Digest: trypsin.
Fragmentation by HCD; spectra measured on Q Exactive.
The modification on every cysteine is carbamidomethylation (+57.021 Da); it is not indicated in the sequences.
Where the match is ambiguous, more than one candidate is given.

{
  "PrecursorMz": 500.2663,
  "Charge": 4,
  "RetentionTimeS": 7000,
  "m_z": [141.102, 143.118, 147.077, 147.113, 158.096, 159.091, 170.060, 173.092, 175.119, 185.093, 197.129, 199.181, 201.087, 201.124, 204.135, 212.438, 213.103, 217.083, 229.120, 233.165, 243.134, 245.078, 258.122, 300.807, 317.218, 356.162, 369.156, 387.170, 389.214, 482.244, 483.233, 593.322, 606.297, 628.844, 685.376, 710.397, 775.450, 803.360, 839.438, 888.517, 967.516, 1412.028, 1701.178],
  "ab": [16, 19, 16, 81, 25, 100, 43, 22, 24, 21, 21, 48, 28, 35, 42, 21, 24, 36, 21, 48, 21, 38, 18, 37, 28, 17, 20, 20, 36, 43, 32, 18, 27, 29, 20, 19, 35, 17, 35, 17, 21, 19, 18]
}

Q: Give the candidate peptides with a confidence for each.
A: WAEELIAAFKEHQQLGK
Estimated confidence: very high

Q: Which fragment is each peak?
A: 159.091 is imm W, 147.113 is y1, 204.135 is y2, 839.438 is y7, 628.844 is y11^2+, 317.218 is y3, 967.516 is y8, 387.170 is b3, 369.156 is b3-H2O, 685.376 is y12^2+, 710.397 is y6, 593.322 is y10^2+, 258.122 is b2